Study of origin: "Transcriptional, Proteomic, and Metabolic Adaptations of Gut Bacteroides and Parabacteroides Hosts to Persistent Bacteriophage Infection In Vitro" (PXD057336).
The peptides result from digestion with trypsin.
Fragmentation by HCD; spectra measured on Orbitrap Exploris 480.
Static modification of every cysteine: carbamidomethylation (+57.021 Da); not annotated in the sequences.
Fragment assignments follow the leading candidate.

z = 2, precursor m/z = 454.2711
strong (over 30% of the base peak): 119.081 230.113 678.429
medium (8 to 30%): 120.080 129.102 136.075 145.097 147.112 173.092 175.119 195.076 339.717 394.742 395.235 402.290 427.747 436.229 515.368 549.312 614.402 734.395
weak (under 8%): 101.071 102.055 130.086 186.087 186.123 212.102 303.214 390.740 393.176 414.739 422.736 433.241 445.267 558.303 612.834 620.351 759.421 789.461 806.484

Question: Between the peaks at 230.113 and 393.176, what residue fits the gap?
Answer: The two peaks differ by 163.063; this matches tyrosine (Y), residue mass 163.063.

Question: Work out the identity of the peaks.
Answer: 175.12 is y1, 303.21 is y2, 515.37 is y4, 678.43 is y5, 339.72 is y5 2+, 806.48 is y6, 230.11 is b2, 393.18 is b3, 789.46 is y6-NH3, 395.24 is y6-NH3 2+, 212.10 is b2-H2O, 445.27 is p-H2O 2+, 101.07 is immonium Q, 136.08 is immonium Y

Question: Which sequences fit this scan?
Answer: TQYLVKR (confidence 0.99)

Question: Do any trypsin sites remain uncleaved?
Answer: 1 in total, after K6.